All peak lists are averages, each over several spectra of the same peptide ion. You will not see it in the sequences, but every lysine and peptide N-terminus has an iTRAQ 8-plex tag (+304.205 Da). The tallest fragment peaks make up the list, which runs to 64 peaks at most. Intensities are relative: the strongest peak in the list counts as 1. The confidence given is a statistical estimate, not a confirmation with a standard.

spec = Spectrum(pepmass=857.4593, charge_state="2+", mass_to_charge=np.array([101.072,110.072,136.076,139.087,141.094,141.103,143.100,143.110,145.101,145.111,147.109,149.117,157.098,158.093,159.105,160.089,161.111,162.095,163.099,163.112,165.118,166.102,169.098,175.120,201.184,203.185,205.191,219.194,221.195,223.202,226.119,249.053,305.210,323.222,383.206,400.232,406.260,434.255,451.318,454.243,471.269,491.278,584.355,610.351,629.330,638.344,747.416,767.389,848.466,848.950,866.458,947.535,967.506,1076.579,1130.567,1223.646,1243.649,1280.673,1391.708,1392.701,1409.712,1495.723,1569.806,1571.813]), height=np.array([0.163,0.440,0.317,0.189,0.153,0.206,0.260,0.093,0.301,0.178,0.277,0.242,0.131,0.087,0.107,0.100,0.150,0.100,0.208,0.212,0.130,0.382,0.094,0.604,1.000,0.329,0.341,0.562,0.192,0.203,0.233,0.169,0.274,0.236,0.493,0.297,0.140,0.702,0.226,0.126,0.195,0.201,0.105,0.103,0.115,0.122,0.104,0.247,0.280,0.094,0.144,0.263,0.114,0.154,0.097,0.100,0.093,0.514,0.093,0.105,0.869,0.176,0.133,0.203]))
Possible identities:
* EGFEVTYLAPQR [0.99]
Share of listed intensity explained: 40%; Protein's organism: Escherichia coli; Residues whose order the peaks leave open: P10-Q11
Fragment assignments:
* 101.072 = imm Q
* 136.076 = imm Y
* 158.093 = y1-NH3
* 175.120 = y1
* 305.210 = cleaved tag
* 383.206 = y3-NH3
* 400.232 = y3
* 406.260 = a1
* 434.255 = b1
* 454.243 = y4-NH3
* 471.269 = y4
* 491.278 = b2
* 584.355 = y5
* 610.351 = a3
* 638.344 = b3
* 747.416 = y6
* 767.389 = b4
* 848.466 = y7
* 848.950 = precursor-NH3 2+
* 866.458 = b5
* 947.535 = y8
* 967.506 = b6
* 1076.579 = y9
* 1130.567 = b7
* 1223.646 = y10
* 1243.649 = b8
* 1280.673 = y11

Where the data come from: In terms of species, the sample is from Escherichia coli. Fragmentation was carried out by HCD.